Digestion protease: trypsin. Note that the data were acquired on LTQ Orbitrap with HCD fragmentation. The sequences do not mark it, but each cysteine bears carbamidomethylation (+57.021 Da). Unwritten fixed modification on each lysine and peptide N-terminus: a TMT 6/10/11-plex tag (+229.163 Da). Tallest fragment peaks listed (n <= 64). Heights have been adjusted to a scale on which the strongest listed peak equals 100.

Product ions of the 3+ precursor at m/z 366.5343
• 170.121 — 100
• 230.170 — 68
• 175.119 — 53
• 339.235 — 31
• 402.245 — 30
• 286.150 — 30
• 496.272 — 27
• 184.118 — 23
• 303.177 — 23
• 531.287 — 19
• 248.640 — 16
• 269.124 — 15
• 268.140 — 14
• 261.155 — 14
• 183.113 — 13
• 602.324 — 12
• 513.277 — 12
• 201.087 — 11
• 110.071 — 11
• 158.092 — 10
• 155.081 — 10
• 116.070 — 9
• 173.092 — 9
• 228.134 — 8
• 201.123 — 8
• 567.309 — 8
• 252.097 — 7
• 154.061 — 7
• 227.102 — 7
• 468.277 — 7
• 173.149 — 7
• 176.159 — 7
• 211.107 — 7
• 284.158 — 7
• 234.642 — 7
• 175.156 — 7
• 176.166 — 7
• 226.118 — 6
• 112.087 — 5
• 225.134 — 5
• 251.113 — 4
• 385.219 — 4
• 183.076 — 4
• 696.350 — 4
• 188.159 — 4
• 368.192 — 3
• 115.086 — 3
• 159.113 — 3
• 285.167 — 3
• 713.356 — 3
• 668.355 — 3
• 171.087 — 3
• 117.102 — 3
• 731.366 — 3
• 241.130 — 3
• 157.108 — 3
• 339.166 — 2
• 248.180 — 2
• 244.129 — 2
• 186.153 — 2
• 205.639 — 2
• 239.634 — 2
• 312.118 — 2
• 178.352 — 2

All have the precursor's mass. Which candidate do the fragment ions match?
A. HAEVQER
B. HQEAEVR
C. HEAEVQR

(C)

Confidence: confident
Annotated peaks: {"175.119": "y1", "303.177": "y2", "402.245": "y3", "531.287": "y4", "602.324": "y5", "731.366": "y6", "184.118": "b1^2+", "496.272": "b2", "248.640": "b2^2+", "567.309": "b3", "284.158": "b3^2+", "696.350": "b4", "157.108": "y1-18", "158.092": "y1-17", "285.167": "y2-18", "286.150": "y2-17", "385.219": "y3-17", "513.277": "y4-18", "713.356": "y6-18", "239.634": "b2-18^2+", "339.235": "a1", "468.277": "a2", "668.355": "a4", "173.092": "int. EA-28", "183.076": "int. EA-18", "201.087": "int. EA", "228.134": "int. VQ", "110.071": "imm. H", "112.087": "imm. R-17", "230.170": "whole tag"}